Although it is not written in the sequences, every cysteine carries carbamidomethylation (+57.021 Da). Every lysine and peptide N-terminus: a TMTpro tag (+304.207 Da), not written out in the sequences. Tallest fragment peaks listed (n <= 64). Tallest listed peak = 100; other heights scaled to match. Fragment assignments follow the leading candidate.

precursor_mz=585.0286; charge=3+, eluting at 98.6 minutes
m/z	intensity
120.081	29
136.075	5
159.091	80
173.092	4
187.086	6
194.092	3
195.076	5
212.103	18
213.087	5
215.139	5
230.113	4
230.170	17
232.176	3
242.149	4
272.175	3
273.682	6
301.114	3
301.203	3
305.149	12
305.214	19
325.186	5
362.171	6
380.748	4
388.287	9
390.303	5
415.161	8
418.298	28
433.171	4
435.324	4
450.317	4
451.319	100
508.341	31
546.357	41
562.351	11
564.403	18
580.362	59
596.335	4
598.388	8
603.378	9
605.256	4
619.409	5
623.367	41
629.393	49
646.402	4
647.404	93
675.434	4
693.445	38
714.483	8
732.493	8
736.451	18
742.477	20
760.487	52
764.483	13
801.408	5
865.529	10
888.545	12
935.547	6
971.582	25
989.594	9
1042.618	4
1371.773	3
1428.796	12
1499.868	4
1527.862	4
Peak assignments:
* 451.319 = y1+
* 580.362 = y2+
* 693.445 = y3+
* 764.483 = y4+
* 865.529 = y5+
* 418.298 = b1+
* 546.357 = b2+
* 647.404 = b3+
* 760.487 = b4+
* 888.545 = b5+
* 989.594 = b6+
* 562.351 = y2-H2O+
* 675.434 = y3-H2O+
* 629.393 = b3-H2O+
* 742.477 = b4-H2O+
* 971.582 = b6-H2O+
* 1042.618 = b7-H2O+
* 390.303 = a1+
* 619.409 = a3+
* 732.493 = a4+
* 173.092 = TA internal
* 212.103 = QT-H2O internal
* 215.139 = TL internal
* 230.113 = QT internal
* 242.149 = LQ internal
* 305.214 = tag ion
Call: LQTLQTALEK
Match confidence: 0.99
Modified residues: only the fixed ones
Calculated monoisotopic mass: 1752.0642 Da
Mass error: -0.1 ppm
Intensity explained: 61%
Bond coverage: 9 of 9
Source protein: Homeobox protein cut-like 1 (Cux1, P53564)
Protein's organism: Mus musculus

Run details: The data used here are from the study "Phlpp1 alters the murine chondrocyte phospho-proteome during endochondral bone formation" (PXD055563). The sample is from Mus musculus. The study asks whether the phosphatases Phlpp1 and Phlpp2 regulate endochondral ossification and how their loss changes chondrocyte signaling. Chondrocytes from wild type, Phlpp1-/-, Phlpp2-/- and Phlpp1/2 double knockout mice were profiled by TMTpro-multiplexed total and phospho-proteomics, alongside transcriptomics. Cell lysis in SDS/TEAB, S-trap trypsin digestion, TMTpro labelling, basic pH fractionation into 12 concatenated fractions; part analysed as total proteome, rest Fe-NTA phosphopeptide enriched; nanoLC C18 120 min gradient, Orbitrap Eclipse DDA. Sample conditions: material: chondrocytes; extract: total protein (unenriched); fraction: 03. The digesting enzyme was trypsin.